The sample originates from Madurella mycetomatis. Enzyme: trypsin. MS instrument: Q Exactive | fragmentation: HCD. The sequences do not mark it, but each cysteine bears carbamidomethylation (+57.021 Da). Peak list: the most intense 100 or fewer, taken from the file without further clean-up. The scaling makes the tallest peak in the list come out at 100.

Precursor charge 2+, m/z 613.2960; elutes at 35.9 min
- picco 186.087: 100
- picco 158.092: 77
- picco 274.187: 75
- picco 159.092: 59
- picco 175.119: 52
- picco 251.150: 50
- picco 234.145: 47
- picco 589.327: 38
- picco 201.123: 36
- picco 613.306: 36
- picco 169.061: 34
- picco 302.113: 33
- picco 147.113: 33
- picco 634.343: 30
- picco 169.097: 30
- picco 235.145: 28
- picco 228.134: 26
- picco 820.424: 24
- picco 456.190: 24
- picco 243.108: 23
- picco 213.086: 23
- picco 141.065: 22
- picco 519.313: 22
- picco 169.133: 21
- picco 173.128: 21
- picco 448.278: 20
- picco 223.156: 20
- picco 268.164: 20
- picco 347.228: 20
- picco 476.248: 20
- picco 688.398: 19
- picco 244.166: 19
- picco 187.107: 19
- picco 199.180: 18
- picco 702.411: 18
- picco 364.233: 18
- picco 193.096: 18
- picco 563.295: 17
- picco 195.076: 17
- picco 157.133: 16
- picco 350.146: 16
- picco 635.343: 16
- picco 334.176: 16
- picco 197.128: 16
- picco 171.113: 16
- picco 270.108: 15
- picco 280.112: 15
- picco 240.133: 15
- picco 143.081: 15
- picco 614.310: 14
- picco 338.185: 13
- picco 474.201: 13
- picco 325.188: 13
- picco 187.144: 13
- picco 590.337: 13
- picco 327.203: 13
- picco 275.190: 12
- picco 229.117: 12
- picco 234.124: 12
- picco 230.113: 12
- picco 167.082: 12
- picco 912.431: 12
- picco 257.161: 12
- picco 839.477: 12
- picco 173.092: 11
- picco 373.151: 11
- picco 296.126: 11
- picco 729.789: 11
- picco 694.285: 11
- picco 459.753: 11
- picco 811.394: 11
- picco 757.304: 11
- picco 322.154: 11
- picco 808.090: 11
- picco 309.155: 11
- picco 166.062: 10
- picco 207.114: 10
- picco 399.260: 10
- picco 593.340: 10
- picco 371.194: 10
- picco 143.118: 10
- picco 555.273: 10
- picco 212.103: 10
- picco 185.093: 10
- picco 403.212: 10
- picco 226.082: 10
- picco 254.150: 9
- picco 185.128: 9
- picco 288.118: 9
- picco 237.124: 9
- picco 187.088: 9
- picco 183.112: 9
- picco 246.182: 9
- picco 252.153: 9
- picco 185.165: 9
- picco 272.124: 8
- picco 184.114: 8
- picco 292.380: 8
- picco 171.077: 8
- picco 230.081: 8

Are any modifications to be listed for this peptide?
No, nothing to report.

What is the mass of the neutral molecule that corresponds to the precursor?
That works out to 1224.577 Da: (m/z − 1.00728) × 2.

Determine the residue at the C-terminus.
Lysine (K)

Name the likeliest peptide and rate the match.
NAGYWDATISK (0.99)

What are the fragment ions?
* 147.113 = y1
* 234.145 = y2
* 347.228 = y3
* 448.278 = y4
* 519.313 = y5
* 634.343 = y6
* 820.424 = y7
* 186.087 = b2
* 243.108 = b3
* 169.061 = b2-NH3
* 226.082 = b3-NH3
* 158.092 = a2
* 270.108 = internal DAT-H2O
* 288.118 = internal DAT
* 373.151 = internal WDA
* 474.201 = internal WDAT
* 159.092 = Imm-W
* 187.088 = b2 13C
* 635.343 = y6 13C